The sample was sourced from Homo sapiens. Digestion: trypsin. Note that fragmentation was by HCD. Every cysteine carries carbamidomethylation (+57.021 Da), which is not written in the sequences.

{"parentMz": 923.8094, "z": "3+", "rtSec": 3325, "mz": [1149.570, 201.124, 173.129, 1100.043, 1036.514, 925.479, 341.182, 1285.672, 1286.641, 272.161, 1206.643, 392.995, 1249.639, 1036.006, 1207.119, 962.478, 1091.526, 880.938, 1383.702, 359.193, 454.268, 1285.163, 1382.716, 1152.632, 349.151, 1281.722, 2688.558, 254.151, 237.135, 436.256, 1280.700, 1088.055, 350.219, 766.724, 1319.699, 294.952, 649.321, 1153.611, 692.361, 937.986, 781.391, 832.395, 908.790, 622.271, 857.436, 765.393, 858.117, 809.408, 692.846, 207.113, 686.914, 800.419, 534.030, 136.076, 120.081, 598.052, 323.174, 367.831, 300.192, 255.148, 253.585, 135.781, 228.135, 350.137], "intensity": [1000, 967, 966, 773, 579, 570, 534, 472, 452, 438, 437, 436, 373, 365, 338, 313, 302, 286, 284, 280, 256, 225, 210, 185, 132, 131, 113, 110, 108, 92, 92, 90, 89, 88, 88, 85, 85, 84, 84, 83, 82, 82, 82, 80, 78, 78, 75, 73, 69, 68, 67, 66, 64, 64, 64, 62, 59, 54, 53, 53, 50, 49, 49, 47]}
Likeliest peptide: SLASIVQFYYMWKTTDRYIQQK
Posterior probability: 90%
Modified residues: none; Monoisotopic mass: 2768.3996 Da; Backbone bonds with an ion: 10 of 21; Source protein: Metastasis-associated protein MTA2 (MTA2, O94776); Location: 299-320; Taxon: Homo sapiens; Precursor neutral mass: 2768.406 Da; Stretches of unproven order: S1-L2, Y10-W12, T14-K22
Marked peaks:
- 1149.57: y17 2+
- 201.12: b2
- 173.13: a2
- 1100.04: y16 2+
- 1036.51: y15 2+ 13C
- 341.18: b4-H2O
- 1285.67: y20 2+ 13C
- 272.16: b3
- 1249.64: y19 2+
- 1036.01: y15 2+
- 962.48: y14 2+
- 1091.53: y16-NH3 2+
- 880.94: y13 2+
- 359.19: b4
- 454.27: b5-H2O
- 1285.16: y20 2+
- 254.15: b3-H2O
- 1280.70: y10
- 809.41: b13 2+
- 800.42: b13-H2O 2+
- 136.08: Imm-Y
- 120.08: Imm-F
- 300.19: internal SIV
- 228.14: internal VQ